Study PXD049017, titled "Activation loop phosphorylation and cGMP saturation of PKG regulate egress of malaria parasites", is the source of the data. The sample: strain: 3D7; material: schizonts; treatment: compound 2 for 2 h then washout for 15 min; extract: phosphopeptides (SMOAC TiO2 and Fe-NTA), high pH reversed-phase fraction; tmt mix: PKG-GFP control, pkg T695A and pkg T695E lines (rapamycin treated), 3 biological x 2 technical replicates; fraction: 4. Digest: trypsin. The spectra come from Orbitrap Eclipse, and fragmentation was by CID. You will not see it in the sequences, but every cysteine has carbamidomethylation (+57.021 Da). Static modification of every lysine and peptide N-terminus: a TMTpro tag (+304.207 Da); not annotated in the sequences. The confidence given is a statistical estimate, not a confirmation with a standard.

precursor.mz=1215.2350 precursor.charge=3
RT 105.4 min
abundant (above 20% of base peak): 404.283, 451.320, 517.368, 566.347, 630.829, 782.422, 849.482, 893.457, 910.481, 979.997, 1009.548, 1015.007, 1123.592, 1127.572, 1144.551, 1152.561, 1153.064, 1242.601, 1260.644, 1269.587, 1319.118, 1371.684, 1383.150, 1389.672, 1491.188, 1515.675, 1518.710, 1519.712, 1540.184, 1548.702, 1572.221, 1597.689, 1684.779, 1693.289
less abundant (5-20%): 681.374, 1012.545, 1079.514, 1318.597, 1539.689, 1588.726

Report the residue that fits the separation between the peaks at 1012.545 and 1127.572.
Observed 115.027, residue mass 115.027, matched to aspartate (D).

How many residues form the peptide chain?
25 residues in total.

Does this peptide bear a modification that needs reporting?
Yes. Present: phosphorylation on S11.

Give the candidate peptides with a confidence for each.
- VISNMYDDFES(ph)NQTNIQHNVQTDDK 0.85
- VISNMYDDFESNQT(ph)NIQHNVQTDDK 0.15

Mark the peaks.
- b1, 404.28
- y1, 451.32
- b2, 517.37
- y2, 566.35
- y8^2, 630.83
- y3, 681.37
- y4, 782.42
- b5, 849.48
- y5-NH3, 893.46
- y5, 910.48
- y14^2, 980.00
- y6, 1009.55
- b6, 1012.55
- y7, 1123.59
- b7, 1127.57
- y17-H3PO4^2, 1152.56
- y17-H3PO4^2+i, 1153.06
- b8, 1242.60
- y8, 1260.64
- b9, 1389.67
- b10, 1518.71
- b10+i, 1519.71
- b23^2, 1539.69
- b23^2+i, 1540.18

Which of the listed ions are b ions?
b1, b2, b5, b6, b7, b8, b9, b10 and b23.